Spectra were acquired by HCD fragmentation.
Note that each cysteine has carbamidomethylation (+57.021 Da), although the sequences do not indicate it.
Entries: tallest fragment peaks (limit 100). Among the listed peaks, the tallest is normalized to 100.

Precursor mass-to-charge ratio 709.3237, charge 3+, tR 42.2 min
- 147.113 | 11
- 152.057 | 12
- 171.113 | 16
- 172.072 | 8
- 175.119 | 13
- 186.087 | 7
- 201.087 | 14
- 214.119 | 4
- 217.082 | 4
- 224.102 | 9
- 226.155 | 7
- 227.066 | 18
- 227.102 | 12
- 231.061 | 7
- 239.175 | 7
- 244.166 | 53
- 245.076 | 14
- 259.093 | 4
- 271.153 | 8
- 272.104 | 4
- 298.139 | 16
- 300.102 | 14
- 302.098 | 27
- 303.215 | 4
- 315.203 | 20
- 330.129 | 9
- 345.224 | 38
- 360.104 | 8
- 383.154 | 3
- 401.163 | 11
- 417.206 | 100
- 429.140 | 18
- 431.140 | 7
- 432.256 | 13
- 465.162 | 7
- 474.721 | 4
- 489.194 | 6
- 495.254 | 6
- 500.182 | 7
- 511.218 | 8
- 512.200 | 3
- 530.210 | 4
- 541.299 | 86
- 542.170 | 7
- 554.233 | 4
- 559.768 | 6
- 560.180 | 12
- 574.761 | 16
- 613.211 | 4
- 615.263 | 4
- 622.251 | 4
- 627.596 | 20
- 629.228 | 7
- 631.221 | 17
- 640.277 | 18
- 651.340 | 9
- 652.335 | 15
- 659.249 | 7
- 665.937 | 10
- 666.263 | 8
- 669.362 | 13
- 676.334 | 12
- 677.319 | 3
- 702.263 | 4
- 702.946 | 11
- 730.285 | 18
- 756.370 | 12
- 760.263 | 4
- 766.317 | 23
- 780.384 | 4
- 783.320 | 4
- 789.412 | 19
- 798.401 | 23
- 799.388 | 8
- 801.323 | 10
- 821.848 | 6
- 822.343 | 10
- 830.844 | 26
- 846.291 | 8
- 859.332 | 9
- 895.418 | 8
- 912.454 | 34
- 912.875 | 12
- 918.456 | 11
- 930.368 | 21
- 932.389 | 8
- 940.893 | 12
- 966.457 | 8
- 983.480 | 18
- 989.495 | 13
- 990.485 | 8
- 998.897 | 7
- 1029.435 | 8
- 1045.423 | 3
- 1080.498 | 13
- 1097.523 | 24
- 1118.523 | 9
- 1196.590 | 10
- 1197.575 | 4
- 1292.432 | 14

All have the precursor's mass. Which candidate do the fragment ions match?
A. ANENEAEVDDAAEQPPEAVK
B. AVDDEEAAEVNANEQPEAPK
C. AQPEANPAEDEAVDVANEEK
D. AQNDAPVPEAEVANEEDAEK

B fits best.

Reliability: confident
Interpreted peaks:
147.113,y1
171.113,b2
226.155,y2-H2O
244.166,y2
271.153,y5 2+
298.139,internal PEA
315.203,y3
330.129,internal VDD
360.104,internal DDE
383.154,b4-H2O
401.163,b4
512.200,b5-H2O
530.210,b5
541.299,y5
651.340,y6-H2O
652.335,y6-NH3
659.249,b6
669.362,y6
730.285,b7
780.384,y7-H2O
783.320,b8-H2O
798.401,y7
801.323,b8
895.418,y8-NH3
930.368,b9
966.457,y9-NH3
983.480,y9
1029.435,b10
1080.498,y10-NH3
1097.523,y10
1196.590,y11